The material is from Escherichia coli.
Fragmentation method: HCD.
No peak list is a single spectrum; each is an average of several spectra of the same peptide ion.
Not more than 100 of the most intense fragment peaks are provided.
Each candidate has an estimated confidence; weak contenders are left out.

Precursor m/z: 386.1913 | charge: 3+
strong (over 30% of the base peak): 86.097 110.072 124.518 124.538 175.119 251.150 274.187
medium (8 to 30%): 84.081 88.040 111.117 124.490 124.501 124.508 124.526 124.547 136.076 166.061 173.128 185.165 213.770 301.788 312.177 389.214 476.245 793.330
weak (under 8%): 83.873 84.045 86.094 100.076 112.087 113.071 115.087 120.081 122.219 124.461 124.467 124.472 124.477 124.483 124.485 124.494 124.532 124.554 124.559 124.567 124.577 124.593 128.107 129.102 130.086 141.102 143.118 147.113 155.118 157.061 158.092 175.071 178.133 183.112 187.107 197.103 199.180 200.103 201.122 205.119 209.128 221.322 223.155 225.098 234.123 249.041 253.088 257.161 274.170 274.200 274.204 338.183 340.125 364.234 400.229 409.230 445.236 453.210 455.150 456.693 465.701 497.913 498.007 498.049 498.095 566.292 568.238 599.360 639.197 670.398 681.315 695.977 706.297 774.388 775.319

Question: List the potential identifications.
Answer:
1) LLHSDDSDVR - 99%

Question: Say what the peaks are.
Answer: 86.097 = immonium L/I, 88.040 = immonium D, 110.072 = immonium H, 112.087 = immonium R-NH3, 158.092 = y1-NH3, 175.119 = y1, 199.180 = a2, 257.161 = y2-NH3, 274.187 = y2, 338.183 = int(LHS), 340.125 = int(HSD), 364.234 = b3, 389.214 = y3, 453.210 = int(LHSD), 455.150 = int(HSDD), 456.693 = y8-H2O 2+, 465.701 = y8 2+, 476.245 = y4, 566.292 = b5, 681.315 = b6, 706.297 = y6, 775.319 = y7-H2O, 793.330 = y7

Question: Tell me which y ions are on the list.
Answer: y1, y2, y3, y4, y6, y7 and y8.